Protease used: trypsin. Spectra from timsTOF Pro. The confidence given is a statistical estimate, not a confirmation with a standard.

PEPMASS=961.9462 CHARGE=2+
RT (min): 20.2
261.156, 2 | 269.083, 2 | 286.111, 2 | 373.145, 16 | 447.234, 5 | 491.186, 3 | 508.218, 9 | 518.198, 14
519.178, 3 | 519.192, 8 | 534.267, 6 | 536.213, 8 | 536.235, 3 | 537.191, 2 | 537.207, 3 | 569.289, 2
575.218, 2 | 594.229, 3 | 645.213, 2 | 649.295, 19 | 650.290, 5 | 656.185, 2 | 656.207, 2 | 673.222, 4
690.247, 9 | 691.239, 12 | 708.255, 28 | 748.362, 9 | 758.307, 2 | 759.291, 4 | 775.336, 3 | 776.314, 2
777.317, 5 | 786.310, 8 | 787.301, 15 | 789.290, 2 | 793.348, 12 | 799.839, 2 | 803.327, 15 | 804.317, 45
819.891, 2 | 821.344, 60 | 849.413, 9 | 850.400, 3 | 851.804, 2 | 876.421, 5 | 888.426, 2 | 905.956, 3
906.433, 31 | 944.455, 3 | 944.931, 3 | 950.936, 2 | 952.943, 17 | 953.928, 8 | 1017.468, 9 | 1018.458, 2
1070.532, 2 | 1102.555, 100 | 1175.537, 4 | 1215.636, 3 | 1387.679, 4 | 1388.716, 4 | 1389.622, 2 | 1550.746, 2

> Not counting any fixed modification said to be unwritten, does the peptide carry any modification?
No modification to report.

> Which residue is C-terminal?
Lysine, written K.

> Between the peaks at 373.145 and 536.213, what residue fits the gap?
Measured gap 163.068 versus residue mass 163.063: a match to tyrosine (Y).

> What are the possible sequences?
NGNSYGDIPVGTVDSWNK (99%)

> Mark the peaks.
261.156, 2 y2 | 269.083, 2 b3-NH3 | 286.111, 2 b3 | 373.145, 16 b4 | 447.234, 5 y3 | 491.186, 3 ? | 508.218, 9 a5 | 518.198, 14 b5-H2O
519.178, 3 b5-NH3 | 519.192, 8 ? | 534.267, 6 y4 | 536.213, 8 b5 | 536.235, 3 ? | 537.191, 2 ? | 537.207, 3 ? | 569.289, 2 int. PVGTVD
575.218, 2 b6-H2O | 594.229, 3 ? | 645.213, 2 ? | 649.295, 19 y5 | 650.290, 5 ? | 656.185, 2 ? | 656.207, 2 ? | 673.222, 4 ?
690.247, 9 b7-H2O | 691.239, 12 b7-NH3 | 708.255, 28 b7 | 748.362, 9 y6 | 758.307, 2 ? | 759.291, 4 ? | 775.336, 3 ? | 776.314, 2 ?
777.317, 5 ? | 786.310, 8 ? | 787.301, 15 ? | 789.290, 2 ? | 793.348, 12 a8 | 799.839, 2 ? | 803.327, 15 b8-H2O | 804.317, 45 b8-NH3
819.891, 2 ? | 821.344, 60 b8 | 849.413, 9 y7 | 850.400, 3 ? | 851.804, 2 ? | 876.421, 5 y16 2+ | 888.426, 2 y8-H2O | 905.956, 3 ?
906.433, 31 y8 | 944.455, 3 ? | 944.931, 3 ? | 950.936, 2 ? | 952.943, 17 precursor-H2O 2+ | 953.928, 8 ? | 1017.468, 9 b10 | 1018.458, 2 ?
1070.532, 2 ? | 1102.555, 100 y10 | 1175.537, 4 b12 | 1215.636, 3 y11 | 1387.679, 4 y13 | 1388.716, 4 ? | 1389.622, 2 b14 | 1550.746, 2 y14

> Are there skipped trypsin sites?
No.

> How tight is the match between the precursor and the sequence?
That is an error of -1.4 ppm, since the calculated m/z is 961.9476.